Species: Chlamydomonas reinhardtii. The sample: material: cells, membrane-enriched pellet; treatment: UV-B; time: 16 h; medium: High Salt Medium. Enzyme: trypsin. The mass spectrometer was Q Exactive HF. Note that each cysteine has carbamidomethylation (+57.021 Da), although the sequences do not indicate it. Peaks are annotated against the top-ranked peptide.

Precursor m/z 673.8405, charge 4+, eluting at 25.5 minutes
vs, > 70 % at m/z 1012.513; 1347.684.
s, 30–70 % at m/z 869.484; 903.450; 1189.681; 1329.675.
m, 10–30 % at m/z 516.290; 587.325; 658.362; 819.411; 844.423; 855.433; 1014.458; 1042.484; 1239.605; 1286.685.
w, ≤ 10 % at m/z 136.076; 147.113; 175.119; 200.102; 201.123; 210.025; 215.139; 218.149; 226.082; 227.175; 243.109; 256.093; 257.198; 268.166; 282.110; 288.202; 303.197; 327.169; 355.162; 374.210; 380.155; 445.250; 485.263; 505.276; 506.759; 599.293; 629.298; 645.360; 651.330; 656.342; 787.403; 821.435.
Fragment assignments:
ion	m/z
y12	1012.513
y8	658.362
y10	844.423
y6	516.290
y7	587.325
y9	787.403
y12++	506.759
y1	175.119
y5	445.250
internal PAGE	355.162
y4	374.210
b2	227.175
internal GQG	243.109
internal AAG	200.102
Suggested sequence: ILSEAAAAQAAGQGQGQGAPAGEAAAAAGAR, 0.90
Chemical formula: C110H182N38O41 | Calculated monoisotopic mass: 2691.3325 Da | Precursor mass error: +0.2 ppm | Share of listed intensity explained: 28% | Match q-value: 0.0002 | Neutral mass: 2691.333 Da